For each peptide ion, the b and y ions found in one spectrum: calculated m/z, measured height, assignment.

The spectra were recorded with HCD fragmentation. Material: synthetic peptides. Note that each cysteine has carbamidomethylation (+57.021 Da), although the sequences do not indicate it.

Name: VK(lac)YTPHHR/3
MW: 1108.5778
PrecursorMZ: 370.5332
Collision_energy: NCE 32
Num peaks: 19
156.593 1 y2++
175.119 49 y1+
225.122 17 y3++
273.648 57 y4++
300.192 16 b2+
312.178 36 y2+
324.172 12 y5++
331.181 1 b5++
405.704 24 y6++
449.237 16 y3+
463.255 2 b3+
468.240 1 b7++
505.762 43 y7++
546.290 100 y4+
564.303 5 b4+
647.337 28 y5+
661.356 2 b5+
798.414 4 b6+
810.401 11 y6+

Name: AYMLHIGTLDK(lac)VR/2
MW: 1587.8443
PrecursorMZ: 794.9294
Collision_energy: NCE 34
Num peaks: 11
175.119 90 y1+
235.108 49 b2+
366.148 18 b3+
474.303 13 y3+
555.817 18 y9++
616.291 26 b5+
729.375 15 b6+
803.462 17 y6+
860.484 100 y7+
973.568 53 y8+
1110.627 39 y9+

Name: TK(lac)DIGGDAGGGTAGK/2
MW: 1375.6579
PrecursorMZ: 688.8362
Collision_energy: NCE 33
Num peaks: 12
147.113 100 y1+
204.134 16 y2+
275.171 27 y3+
376.219 93 y4+
501.230 36 b11++
551.754 14 b12++
615.784 15 b14++
618.321 61 y8+
887.411 11 b9+
1001.453 53 b11+
1102.501 32 b12+
1230.560 28 b14+

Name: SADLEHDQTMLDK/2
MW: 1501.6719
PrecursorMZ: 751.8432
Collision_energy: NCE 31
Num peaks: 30
147.113 72 y1+
159.076 39 b2+
262.140 98 y2+
274.103 100 b3+
368.189 1 y6++
375.224 37 y3+
387.187 16 b4+
494.232 18 y8++
499.215 8 b9++
506.264 16 y4+
516.230 7 b5+
558.753 6 y9++
564.735 4 b10++
607.312 27 y5+
615.295 14 y10++
653.289 9 b6+
672.809 21 y11++
708.327 5 y12++
768.316 23 b7+
850.398 23 y7+
896.374 8 b8+
987.456 43 y8+
997.422 23 b9+
1116.499 15 y9+
1128.463 23 b10+
1229.583 8 y10+
1241.547 9 b11+
1344.610 7 y11+
1356.574 11 b12+
1415.647 1 y12+

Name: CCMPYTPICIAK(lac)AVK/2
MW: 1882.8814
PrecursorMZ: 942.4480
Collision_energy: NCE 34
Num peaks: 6
147.113 100 y1+
246.181 31 y2+
317.218 44 y3+
517.334 77 y4+
588.372 89 y5+
701.456 35 y6+

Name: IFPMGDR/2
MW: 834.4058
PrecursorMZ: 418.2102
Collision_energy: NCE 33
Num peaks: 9
175.119 43 y1+
261.160 5 b2+
288.134 32 y5++
290.146 1 y2+
347.167 28 y3+
361.668 1 y6++
478.208 55 y4+
575.261 100 y5+
722.329 5 y6+

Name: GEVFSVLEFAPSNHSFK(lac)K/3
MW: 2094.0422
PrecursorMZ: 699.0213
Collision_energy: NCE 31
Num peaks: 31
147.113 39 y1+
187.071 100 b2+
286.140 67 b3+
347.229 16 y2+
416.719 4 y6++
433.208 6 b4+
460.235 7 y7++
494.297 13 y3+
508.762 76 y8++
520.240 3 b5+
544.280 22 y9++
581.329 21 y4+
617.814 10 y10++
619.309 2 b6+
682.336 34 y11++
718.388 12 y5+
738.878 35 y12++
788.412 12 y13++
801.383 1 b15++
831.928 7 y14++
832.431 21 y6+
861.435 4 b8+
905.462 4 y15++
919.463 9 y7+
954.996 9 y16++
1016.516 88 y8+
1019.518 3 y17++
1087.553 37 y9+
1234.621 23 y10+
1363.664 10 y11+
1476.748 5 y12+

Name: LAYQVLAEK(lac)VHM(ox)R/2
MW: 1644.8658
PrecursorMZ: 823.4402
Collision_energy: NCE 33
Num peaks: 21
175.119 24 y1+
185.128 33 b2+
322.154 20 y2+
348.192 33 b3+
459.213 37 y3+
476.250 42 b4+
536.284 6 y8++
558.282 26 y4+
575.319 32 b5+
585.819 11 y9++
649.848 6 y10++
688.403 6 b6+
731.380 9 y11++
758.398 25 y5+
766.898 4 y12++
887.440 39 y6+
958.477 88 y7+
1071.562 100 y8+
1088.599 9 b9+
1170.630 54 y9+
1298.688 18 y10+

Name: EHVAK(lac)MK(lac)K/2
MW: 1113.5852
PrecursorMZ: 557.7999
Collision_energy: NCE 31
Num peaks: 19
147.113 27 y1+
267.109 100 b2+
319.169 1 b5++
339.696 1 y4++
347.229 40 y2+
366.177 43 b3+
375.215 1 y5++
424.749 1 y6++
437.214 4 b4+
478.269 30 y3+
484.747 1 b7++
493.279 38 y7++
637.330 8 b5+
678.385 26 y4+
749.423 82 y5+
768.371 7 b6+
848.491 77 y6+
968.487 3 b7+
985.550 1 y7+